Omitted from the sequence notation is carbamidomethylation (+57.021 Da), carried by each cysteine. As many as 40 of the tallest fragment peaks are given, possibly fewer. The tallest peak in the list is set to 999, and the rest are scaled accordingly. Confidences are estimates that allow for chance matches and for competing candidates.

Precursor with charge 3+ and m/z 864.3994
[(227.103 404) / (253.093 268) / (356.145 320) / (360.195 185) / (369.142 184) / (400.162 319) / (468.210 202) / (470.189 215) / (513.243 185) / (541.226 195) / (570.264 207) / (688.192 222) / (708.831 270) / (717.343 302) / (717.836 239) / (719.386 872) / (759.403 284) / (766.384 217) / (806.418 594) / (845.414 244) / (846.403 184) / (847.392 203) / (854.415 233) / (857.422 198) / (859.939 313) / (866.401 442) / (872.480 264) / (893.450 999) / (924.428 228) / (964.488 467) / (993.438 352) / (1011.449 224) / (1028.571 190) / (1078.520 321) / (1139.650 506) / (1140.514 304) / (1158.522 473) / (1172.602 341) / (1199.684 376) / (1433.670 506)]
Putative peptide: DHFLGPQESFPEENASSPFTQAR - high
Mods: none
Elemental formula: C114H163N31O39
Calculated monoisotopic mass: 2590.1724 Da
Share of listed intensity explained: 63%
Cleavages seen: 12 of 22
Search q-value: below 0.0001
Protein: Protein unc-13 homolog B (UNC13B, O14795)
Species: Homo sapiens
Measured neutral mass: 2590.176 Da
Explained peaks: y8 (893.450), y6 (719.386), y7 (806.418), y13 (1433.670), b10 (1158.522), y9 (964.488), internal PE (227.103), b9-H2O (993.438), y10 (1078.520), internal PEE (356.145), b3 (400.162), b10-H2O (1140.514), y13++ (717.343), y13-NH3++ (708.831), b2 (253.093), b8 (924.428), b9 (1011.449), internal PEEN (470.189), b5 (570.264), internal PEENA (541.226), y6++ (360.195), b4 (513.243)

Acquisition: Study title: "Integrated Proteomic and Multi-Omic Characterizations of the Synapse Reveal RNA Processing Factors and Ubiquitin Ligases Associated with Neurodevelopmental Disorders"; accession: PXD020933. The study's record names Homo sapiens and Mus musculus. Sample conditions: strain: hiPSC-derived induced neurons; material: induced neurons; time: 3 weeks; extract: postsynaptic density fraction. The protein sample was treated with trypsin for digestion. Fragmentation was carried out by HCD, with Q Exactive as the instrument.